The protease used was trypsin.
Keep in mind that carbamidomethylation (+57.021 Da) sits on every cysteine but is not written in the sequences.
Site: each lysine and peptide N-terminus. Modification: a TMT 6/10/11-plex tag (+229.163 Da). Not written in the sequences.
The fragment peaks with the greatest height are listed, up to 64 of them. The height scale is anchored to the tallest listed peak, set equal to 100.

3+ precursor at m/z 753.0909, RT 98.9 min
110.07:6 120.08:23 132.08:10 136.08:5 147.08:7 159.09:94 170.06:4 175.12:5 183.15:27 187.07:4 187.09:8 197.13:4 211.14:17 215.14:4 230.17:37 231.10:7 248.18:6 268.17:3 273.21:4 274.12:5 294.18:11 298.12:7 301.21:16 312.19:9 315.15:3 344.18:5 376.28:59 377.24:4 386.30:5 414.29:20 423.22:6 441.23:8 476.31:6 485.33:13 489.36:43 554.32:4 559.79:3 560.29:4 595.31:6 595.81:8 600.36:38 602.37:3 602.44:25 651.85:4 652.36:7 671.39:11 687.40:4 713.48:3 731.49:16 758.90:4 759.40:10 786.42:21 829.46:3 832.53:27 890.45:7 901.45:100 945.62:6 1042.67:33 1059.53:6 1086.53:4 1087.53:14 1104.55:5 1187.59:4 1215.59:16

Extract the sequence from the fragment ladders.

The precursor appears at m/z 753.0909 with charge 3+; its neutral mass is 2256.251 Da.

Stepping through the y ions from the C-terminus, beginning from water plus a proton (19.018):
y1 376.28: +357.26 = K(+229.16)
y2 489.36: +113.08 = L/I
y3 602.44: +113.08 = L/I
y4 731.49: +129.05 = E
y5 832.53: +101.04 = T
y6 945.62: +113.09 = L/I
y7 1042.67: +97.05 = P
Remaining mass between the last y ion and MH+: 1214.59 = a gap that this step does not resolve

Take a proton (1.007) as the start and read the b series from the N-terminus:
b1 301.21: +300.20 = A with the terminal +229.16
b2 414.29: +113.08 = L/I
b3 485.33: +71.04 = A
b4 600.36: +115.03 = D
b5 671.39: +71.03 = A
b6 786.42: +115.03 = D
b7 901.45: +115.03 = D
b8 1087.53: +186.08 = W
b9 1215.59: +128.06 = Q

The matched peptide reads AIADADDWQPLTELLK and has a calculated mass of 2256.241 Da. Caveat: nothing in these steps tells L from I.

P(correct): 99%
Fragment matches: {"b7": 901.45, "W immonium": 159.09, "y1": 376.28, "y2": 489.36, "b4": 600.36, "intact tag": 230.17, "y7": 1042.67, "int(PL-CO)": 183.15, "y5": 832.53, "y3": 602.44, "b6": 786.42, "b2": 414.29, "int(PL)": 211.14, "b1": 301.21, "y4": 731.49, "b9": 1215.59, "b8": 1087.53, "b3": 485.33, "int(PLT-H2O)": 294.18, "b5": 671.39, "int(PLT)": 312.19, "int(PLTE)": 441.23, "int(TE)": 231.10, "a8": 1059.53, "y6": 945.62, "a2": 386.30, "int(LTE)": 344.18, "int(LT)": 215.14, "int(AD)": 187.07, "a1": 273.21, "a9": 1187.59, "int(LT-H2O)": 197.13, "int(PLTEL)": 554.32, "int(WQ)": 315.15, "y4-H2O": 713.48, "y12++": 829.46}